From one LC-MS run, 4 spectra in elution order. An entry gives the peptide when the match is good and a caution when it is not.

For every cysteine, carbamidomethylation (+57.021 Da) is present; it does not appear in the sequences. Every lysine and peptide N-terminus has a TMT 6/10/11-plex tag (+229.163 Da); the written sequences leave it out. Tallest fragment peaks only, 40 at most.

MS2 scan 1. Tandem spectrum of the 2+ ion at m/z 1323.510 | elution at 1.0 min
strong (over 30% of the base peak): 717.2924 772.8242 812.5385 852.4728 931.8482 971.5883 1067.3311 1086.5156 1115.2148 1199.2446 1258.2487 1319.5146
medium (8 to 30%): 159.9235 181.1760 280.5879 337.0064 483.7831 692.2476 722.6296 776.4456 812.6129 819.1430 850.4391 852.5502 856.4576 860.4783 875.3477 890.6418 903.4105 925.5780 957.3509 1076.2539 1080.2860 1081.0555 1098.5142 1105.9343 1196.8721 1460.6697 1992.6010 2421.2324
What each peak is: nothing assigned
Best match: unknown

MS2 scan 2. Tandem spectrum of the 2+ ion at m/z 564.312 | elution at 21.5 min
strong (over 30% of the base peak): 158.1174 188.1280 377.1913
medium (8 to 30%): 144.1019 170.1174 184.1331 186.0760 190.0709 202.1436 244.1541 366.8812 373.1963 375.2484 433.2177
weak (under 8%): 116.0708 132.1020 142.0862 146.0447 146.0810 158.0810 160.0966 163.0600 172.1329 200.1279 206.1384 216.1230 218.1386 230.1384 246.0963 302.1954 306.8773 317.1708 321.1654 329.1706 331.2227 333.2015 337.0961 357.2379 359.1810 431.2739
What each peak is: nothing assigned
Best match: unknown

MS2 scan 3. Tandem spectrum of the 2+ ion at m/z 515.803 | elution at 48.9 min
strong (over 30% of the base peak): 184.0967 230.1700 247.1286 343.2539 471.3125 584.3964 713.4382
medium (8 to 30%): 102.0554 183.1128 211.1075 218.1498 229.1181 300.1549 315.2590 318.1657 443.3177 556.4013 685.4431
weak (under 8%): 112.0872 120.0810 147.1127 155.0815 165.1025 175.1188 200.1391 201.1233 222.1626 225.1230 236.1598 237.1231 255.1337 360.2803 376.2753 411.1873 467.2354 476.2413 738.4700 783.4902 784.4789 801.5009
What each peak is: nothing assigned
Best match: none found

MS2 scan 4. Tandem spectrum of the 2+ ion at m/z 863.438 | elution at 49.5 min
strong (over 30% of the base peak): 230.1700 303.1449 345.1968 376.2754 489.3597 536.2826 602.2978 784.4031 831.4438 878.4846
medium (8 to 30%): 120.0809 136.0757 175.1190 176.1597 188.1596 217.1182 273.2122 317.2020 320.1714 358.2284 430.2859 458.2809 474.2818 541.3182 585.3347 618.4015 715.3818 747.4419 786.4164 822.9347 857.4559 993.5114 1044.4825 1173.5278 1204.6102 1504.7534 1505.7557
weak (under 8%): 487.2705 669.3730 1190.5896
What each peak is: y1+ +K = 376.2754; y2+ +L = 489.3597; y3+ +E = 618.4015; y4+ +E = 747.4419; y5+ +M = 878.4846; y6+ +D = 993.5114; b1+ +D = 345.1968; b2+ +L = 458.2809; y8-CH4SO+ = 1204.6102; b3-CH4SO+ = 541.3182; b4-CH4SO+ = 669.3730; b5-CH4SO+ = 784.4031; b7-CH4SO+ = 1044.4825; b8-CH4SO+ = 1173.5278; a1+ = 317.2020; a2+ = 430.2859; precursor-CH4SO++ = 831.4438; cleaved tag = 230.1700
Best match: DLM(ox)QDMEELK (confidence 0.90)
Mods: oxidation on M3 | Backbone bonds with an ion: 8 of 9

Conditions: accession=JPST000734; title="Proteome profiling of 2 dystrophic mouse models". organism=Mus musculus. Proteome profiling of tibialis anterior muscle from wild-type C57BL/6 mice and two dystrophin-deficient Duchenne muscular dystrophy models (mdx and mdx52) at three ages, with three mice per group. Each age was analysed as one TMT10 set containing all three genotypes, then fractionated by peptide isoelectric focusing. Conditions of this sample: strain: C57BL/6 background; material: tibialis anterior muscle; health: mixed: healthy and Duchenne muscular dystrophy models; time: 16 weeks of age; multiplexed genotypes: wild type, mdx, mdx52 (3 mice each); fraction: IEF fraction 10. Proteins were subjected to digestion with trypsin. Acquisition: HCD on Q Exactive.